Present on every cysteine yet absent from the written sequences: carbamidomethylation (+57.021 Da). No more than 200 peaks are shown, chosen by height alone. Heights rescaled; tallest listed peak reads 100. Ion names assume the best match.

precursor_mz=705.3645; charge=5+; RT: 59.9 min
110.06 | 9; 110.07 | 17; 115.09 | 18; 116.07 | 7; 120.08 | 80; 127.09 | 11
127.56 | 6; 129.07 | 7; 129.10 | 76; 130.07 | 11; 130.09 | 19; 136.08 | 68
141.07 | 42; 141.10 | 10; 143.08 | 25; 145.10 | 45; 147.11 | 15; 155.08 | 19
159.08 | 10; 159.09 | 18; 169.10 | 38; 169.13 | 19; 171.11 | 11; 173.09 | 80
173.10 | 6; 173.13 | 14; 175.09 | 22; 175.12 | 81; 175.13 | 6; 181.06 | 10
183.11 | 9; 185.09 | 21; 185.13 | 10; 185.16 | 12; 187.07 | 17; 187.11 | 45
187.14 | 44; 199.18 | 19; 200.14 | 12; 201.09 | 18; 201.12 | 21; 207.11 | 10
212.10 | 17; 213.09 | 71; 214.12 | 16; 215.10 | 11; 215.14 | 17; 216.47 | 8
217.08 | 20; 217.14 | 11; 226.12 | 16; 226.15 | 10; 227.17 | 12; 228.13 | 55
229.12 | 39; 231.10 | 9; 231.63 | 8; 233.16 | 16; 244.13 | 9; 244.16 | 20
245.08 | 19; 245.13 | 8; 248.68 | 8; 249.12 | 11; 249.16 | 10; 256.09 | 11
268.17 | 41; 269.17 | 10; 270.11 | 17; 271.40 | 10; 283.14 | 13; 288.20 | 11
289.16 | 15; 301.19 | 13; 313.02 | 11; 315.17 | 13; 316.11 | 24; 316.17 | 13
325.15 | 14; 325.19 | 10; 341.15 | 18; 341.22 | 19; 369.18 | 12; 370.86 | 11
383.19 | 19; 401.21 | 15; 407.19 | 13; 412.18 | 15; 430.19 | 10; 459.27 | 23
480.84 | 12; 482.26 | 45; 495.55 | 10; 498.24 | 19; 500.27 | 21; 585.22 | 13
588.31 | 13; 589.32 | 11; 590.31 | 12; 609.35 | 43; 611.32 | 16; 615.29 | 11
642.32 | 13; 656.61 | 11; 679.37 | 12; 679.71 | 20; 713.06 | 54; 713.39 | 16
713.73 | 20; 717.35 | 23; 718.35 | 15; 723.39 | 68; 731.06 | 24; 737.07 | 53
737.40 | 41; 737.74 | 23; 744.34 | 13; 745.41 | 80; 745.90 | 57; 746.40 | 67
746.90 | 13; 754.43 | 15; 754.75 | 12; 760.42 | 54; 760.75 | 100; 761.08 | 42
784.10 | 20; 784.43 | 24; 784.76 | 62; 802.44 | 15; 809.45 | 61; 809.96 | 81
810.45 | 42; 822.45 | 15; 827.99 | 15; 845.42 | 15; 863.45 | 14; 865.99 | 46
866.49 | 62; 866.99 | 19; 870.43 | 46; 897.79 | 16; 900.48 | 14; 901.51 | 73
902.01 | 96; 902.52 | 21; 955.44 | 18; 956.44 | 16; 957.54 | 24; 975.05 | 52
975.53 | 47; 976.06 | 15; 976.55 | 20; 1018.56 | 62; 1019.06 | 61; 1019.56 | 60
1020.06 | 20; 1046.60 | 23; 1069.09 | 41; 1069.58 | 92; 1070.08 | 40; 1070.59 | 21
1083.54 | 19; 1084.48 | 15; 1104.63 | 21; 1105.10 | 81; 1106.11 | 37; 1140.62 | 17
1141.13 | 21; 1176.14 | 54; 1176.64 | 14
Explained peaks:
ion	m/z
immonium H	110.07
immonium F	120.08
a(2)	145.10
b(2)-H2O	155.08
b(2)	173.09
y(1)	175.12
int(AAA)	214.12
b(3)-H2O	268.17
b(3)-H2O iso1	269.17
y(2)	288.20
int(AAAT)	315.17
int(DEA)	316.11
b(4)-H2O	383.19
b(4)	401.21
int(ATSF)	407.19
b(5)-H2O	482.26
b(5)	500.27
y(18)(3+)	713.06
b(7)	744.34
y(20)(3+)	760.42
y(20)(3+) iso1	760.75
y(21)(3+)	784.10
y(21)(3+) iso1	784.43
y(21)(3+) iso2	784.76
y(13)(2+)	809.45
y(13)(2+) iso1	809.96
y(13)(2+) iso2	810.45
y(14)(2+)	865.99
y(14)(2+) iso1	866.49
y(14)(2+) iso2	866.99
y(15)(2+)	901.51
y(15)(2+) iso1	902.01
y(15)(2+) iso2	902.52
b(10)-H2O	955.44
b(10)-H2O iso1	956.44
y(16)(2+)	975.05
y(17)(2+)	1018.56
y(17)(2+) iso1	1019.06
y(17)(2+) iso2	1019.56
y(17)(2+) iso3	1020.06
y(18)(2+)	1069.09
y(18)(2+) iso1	1069.58
y(18)(2+) iso2	1070.08
b(11)-H2O	1084.48
Likeliest peptide: ATLDVDEAGTEAAAATSFAIKFFSAQTNRHILR
Confidence: fairly high
Competing matches: none close
Molecular formula: C155H244N44O50
Calculated mass: 3521.7903 Da
Error: -1.2 ppm
Matched intensity: 41%
From protein: Kallistatin (SERPINA4, P29622)
Location: 366-398
Protein's organism: Homo sapiens
Measured neutral mass: 3521.786 Da

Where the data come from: This sample is of Homo sapiens origin. Peptides were generated by digestion with trypsin. Fragmentation method: HCD.